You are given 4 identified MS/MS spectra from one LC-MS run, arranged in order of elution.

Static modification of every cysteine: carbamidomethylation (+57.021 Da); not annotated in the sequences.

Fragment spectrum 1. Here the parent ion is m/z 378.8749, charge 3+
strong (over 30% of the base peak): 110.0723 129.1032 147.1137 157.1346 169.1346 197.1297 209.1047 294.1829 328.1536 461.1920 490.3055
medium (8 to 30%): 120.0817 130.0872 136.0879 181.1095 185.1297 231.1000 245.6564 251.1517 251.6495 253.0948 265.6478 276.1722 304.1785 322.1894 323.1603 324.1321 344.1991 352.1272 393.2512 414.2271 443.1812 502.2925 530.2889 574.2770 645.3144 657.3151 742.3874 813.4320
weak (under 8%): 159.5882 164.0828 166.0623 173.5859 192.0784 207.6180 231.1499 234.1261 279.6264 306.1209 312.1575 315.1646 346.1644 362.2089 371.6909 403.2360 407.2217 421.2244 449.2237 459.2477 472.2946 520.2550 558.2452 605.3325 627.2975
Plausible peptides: {"ALHAHDPVFK": "confident, 99%"}
Mods: none; Molecular formula: C53H79N15O13; Matched intensity: 78%; Protein's organism: Homo sapiens; Order not fixed by the main ion series: A1-L2
Annotation:
294.1829,y2
490.3055,y4
157.1346,a2
209.1047,int HA
129.1032,y1-18
461.1920,int HAHD
110.0723,H immonium
197.1297,y3^2
147.1137,y1
120.0817,F immonium
253.0948,int HD
130.0872,y1-17
322.1894,b3
276.1722,y2-18
181.1095,int HA-28
324.1321,int AHD
645.3144,b6
344.1991,int PVF
251.1517,int LH
245.6564,y4^2
304.1785,b3-18
393.2512,y3
742.3874,y6
185.1297,b2
502.2925,a5
265.6478,b5^2
323.1603,b6^2
813.4320,y7
530.2889,b5
371.6909,b7^2
346.1644,int HAH
312.1575,int DPV
605.3325,y5
407.2217,y7^2
421.2244,b8^2
627.2975,b6-18
459.2477,int LHAH
472.2946,y4-18

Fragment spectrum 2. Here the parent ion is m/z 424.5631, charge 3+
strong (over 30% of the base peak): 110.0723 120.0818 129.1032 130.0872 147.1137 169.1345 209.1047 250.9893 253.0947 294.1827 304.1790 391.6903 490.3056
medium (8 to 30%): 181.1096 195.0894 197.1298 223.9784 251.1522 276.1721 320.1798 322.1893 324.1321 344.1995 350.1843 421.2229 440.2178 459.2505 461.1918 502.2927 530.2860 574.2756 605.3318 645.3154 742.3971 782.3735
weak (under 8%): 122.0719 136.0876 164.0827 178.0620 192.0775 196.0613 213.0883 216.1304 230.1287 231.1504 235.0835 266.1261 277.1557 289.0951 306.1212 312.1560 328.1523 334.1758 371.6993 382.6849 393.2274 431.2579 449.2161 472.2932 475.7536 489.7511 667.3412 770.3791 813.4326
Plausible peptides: {"HALHAHDPVFK": "confident, 99%"}
Mods: none; Molecular formula: C59H86N18O14; Matched intensity: 75%; Protein's organism: Homo sapiens; Order not fixed by the main ion series: H1-A2
Annotation:
110.0723,H immonium
294.1827,y2
490.3056,y4
129.1032,y1-18
209.1047,b2
120.0818,F immonium
130.0872,y1-17
391.6903,b7^2
253.0947,int HD
147.1137,y1
304.1790,b3-18
197.1298,y3^2
322.1893,b3
530.2860,b5
181.1096,a2
782.3735,b7
324.1321,int AHD
276.1721,y2-18
461.1918,int HAHD
502.2927,a5
459.2505,b4
440.2178,b8^2
344.1995,int PVF
742.3971,y6
251.1522,int LH
605.3318,y5
230.1287,b4^2
312.1560,int DPV
393.2274,int ALHA
475.7536,y8^2
334.1758,b6^2
667.3412,b6
813.4326,y7
382.6849,b7-18^2
371.6993,y6^2
489.7511,b9^2
213.0883,int DP
449.2161,int HDPV
472.2932,y4-18
277.1557,y2-17

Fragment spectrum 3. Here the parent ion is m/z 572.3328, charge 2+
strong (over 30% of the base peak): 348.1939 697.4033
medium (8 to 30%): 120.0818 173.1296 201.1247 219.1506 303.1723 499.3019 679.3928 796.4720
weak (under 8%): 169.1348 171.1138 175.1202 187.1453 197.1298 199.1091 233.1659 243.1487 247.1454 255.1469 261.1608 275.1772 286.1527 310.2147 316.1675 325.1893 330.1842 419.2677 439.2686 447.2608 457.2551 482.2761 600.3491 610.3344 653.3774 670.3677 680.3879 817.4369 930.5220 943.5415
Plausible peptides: {"SLFVPTPVQR": "confident, 99%"}
Mods: none; Molecular formula: C53H86N14O14; Matched intensity: 85%; Protein's organism: Homo sapiens; Order not fixed by the main ion series: S1-L2, P7-Q9
Annotation:
697.4033,y6
348.1939,b3
120.0818,F immonium
201.1247,b2
173.1296,a2
499.3019,y4
219.1506,int FV-28
679.3928,y6-18
796.4720,y7
943.5415,y8
175.1202,y1
482.2761,y4-17
199.1091,int PT
171.1138,int PT-28
600.3491,y5
247.1454,int FV
197.1298,int VP
419.2677,a4
325.1893,int PVQ
286.1527,y2-17
330.1842,b3-18
169.1348,int VP-28
233.1659,int LF-28
261.1608,int LF
447.2608,b4

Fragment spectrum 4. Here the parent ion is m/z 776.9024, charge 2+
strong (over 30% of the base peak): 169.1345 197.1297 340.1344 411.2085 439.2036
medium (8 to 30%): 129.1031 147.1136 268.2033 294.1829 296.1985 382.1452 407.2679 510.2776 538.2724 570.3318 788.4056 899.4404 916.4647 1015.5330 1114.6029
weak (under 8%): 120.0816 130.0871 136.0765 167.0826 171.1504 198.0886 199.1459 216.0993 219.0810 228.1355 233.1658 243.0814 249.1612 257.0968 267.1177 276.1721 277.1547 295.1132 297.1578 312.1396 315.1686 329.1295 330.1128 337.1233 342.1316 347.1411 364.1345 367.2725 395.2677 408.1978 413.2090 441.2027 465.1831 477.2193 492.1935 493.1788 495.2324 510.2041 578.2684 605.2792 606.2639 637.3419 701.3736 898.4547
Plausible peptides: {"[Gln->pyro-Glu]-QMPVVVQSMYIFK": "confident, 99%"}
Mods: cyclisation to pyroglutamate on the N-terminus; Molecular formula: C73H113N15O18S2; Matched intensity: 90%; Protein's organism: Homo sapiens; Order not fixed by the main ion series: Q1-M2
Annotation:
169.1345,int PV-28
439.2036,b4
411.2085,a4
340.1344,b3
197.1297,int PV
294.1829,y2
538.2724,b5
1015.5330,y8
296.1985,int PVV
899.4404,y7-17
788.4056,y6
382.1452,int SMY
570.3318,y4
1114.6029,y9
510.2776,a5
916.4647,y7
407.2679,y3
129.1031,y1-18
147.1136,y1
136.0765,Y immonium
130.0871,y1-17
701.3736,y5
276.1721,y2-18
495.2324,int SMYI
898.4547,y7-18
171.1504,int VV-28
277.1547,y2-17
364.1345,int SMY-18
120.0816,F immonium
637.3419,b6
219.0810,int SM
312.1396,a3
510.2041,int QSMY
395.2677,int PVVV
347.1411,int QSM
295.1132,int MY
216.0993,int QS
243.0814,b2
408.1978,int MYI
199.1459,int VV
228.1355,int VQ
297.1578,int VQS-18
198.0886,int QS-18
329.1295,int QSM-18
315.1686,int VQS
267.1177,int MY-28

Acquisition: Sampled organism(s): Homo sapiens. Fragmented by HCD.